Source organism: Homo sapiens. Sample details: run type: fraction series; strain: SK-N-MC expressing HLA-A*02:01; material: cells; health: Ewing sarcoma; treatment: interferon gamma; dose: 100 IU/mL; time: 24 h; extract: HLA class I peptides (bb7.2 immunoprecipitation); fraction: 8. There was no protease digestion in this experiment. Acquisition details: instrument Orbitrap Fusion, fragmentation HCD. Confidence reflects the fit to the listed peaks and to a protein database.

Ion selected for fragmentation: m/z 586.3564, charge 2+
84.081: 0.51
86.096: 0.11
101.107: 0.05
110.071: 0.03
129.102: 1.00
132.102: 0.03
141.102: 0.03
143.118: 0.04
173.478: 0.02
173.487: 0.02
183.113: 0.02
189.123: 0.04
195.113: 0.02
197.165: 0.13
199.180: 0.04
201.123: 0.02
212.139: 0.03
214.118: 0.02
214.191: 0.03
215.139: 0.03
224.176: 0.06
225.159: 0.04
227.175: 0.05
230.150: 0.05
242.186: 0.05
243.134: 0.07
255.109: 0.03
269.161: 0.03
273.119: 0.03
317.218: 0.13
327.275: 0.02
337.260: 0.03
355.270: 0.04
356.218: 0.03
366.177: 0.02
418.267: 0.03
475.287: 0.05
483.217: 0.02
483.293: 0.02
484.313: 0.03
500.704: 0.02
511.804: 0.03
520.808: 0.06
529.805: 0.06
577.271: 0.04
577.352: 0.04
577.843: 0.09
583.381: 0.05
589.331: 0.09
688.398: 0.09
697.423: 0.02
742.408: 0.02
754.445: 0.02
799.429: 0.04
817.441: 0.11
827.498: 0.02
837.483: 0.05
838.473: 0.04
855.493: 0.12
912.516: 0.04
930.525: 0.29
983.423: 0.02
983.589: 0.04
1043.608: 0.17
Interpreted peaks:
mz,ion
132.102,y(1)+ +L
189.123,y(2)+ +G
317.218,y(3)+ +K
418.267,y(4)+ +T
475.287,y(5)+ +G
589.331,y(6)+ +N
688.398,y(7)+ +V
817.441,y(8)+ +E
930.525,y(9)+ +L
1043.608,y(10)+ +L
242.186,b(2)+ +KL
355.270,b(3)+ +L
484.313,b(4)+ +E
583.381,b(5)+ +V
697.423,b(6)+ +N
754.445,b(7)+ +G
855.493,b(8)+ +T
983.589,b(9)+ +K
520.808,b(10)++ +G
799.429,y(8)-H2O+
912.516,y(9)-H2O+
224.176,b(2)-H2O+
225.159,b(2)-NH3+
337.260,b(3)-H2O+
837.483,b(8)-H2O+
838.473,b(8)-NH3+
483.293,b(9)-H2O++
511.804,b(10)-H2O++
101.107,a(1)+
214.191,a(2)+
327.275,a(3)+
827.498,a(8)+
577.352,p-H2O++
577.843,p-NH3++
199.180,internal LL-CO
212.139,internal TK-H2O
214.118,internal VN
215.139,internal LE-CO
227.175,internal LL
230.150,internal TK
243.134,internal LE
255.109,internal NGT-H2O
273.119,internal NGT
356.218,internal LLE
84.081,K-NH3 immonium
86.096,L/I immonium
Suggested sequence: KLLEVNGTKGL, almost certain, 99%
Modifications: none
Elemental formula: C52H94N14O16
Theoretical neutral mass: 1170.6972 Da
Error: +0.9 ppm
Cleavages seen: 10 of 10
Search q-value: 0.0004
Protein: Phosphatidylinositol-3,5-bisphosphate 3-phosphatase MTMR6 (MTMR6, Q9Y217)
Residues: 283-293
Stretches of unproven order: none